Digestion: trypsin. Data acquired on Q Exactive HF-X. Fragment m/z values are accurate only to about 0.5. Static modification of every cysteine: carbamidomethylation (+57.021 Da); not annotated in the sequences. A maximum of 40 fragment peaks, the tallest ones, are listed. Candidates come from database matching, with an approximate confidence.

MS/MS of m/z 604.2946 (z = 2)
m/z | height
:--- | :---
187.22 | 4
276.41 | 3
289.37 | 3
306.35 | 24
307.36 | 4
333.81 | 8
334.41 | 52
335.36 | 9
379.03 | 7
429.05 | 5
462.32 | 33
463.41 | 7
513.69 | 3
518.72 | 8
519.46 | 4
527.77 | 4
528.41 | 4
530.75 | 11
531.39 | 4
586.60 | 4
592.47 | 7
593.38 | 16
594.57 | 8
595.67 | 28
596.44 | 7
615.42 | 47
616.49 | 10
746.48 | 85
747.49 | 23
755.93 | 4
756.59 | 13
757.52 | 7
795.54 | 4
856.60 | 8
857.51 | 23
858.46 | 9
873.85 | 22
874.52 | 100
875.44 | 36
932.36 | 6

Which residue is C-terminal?
That is lysine (K).

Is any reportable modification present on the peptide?
No reportable modification.

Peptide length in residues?
Its length is 9 residues.

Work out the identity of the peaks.
276.41 y2, 615.42 y5, 746.48 y6, 874.52 y7, 530.75 y8++, 334.41 b2, 462.32 b3, 593.38 b4, 856.60 y7-H2O, 857.51 y7-NH3, 306.35 a2, 595.67 prec-H2O++, 463.41 b3 iso1, 594.57 b4 iso1, 616.49 y5 iso1, 747.49 y6 iso1, 858.46 y7-NH3 iso1, 875.44 y7 iso1

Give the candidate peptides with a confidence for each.
FWQMPLEEK, 99%

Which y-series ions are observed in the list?
y2, y5, y6, y7 and y8.